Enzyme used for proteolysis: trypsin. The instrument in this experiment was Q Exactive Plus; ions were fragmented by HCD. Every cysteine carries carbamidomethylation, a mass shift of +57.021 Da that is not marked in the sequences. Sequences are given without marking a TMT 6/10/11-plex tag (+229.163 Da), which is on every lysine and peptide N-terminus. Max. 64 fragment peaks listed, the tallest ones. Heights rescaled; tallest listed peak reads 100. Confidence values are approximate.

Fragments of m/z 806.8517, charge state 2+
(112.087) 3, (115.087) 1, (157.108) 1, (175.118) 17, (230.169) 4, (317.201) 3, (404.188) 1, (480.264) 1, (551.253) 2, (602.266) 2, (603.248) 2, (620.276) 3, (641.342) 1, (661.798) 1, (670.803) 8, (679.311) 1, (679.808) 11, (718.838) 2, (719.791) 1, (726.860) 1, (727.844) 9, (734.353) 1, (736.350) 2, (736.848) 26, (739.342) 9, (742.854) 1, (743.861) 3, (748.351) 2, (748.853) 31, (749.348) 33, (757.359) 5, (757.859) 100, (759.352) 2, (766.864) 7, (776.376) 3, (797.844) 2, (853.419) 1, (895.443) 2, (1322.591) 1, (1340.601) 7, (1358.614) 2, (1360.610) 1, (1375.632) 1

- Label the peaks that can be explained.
  175.118	y1 +R
404.188	y4 +GGD
551.253	y5 +F
317.201	b1 +S
480.264	b2 +Y
739.342	b5 +GSD
895.443	b6 +R
719.791	b11++
157.108	y1-H2O
620.276	y6-H3PO4
776.376	y7-H3PO4
1340.601	b11-H3PO4
670.803	b11-H3PO4++
757.859	parent-H3PO4++
797.844	parent-H2O++
112.087	immonium R-NH3
230.169	cleaved tag

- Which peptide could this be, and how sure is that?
  SYGSDRS[+79.9663]FGGDR
Certainty: confident, 99%
Competing matches: none

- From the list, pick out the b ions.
  b1, b2, b5, b6 and b11.

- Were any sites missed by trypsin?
  1 (after R6).

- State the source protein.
  Cold inducible RNA binding protein b isoform X1 (cirbpb, A0AC58IF24), residues 119 to 130.

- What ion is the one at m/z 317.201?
  Peak at m/z 317.201, assigned b1: the first residue (S), charge 1+.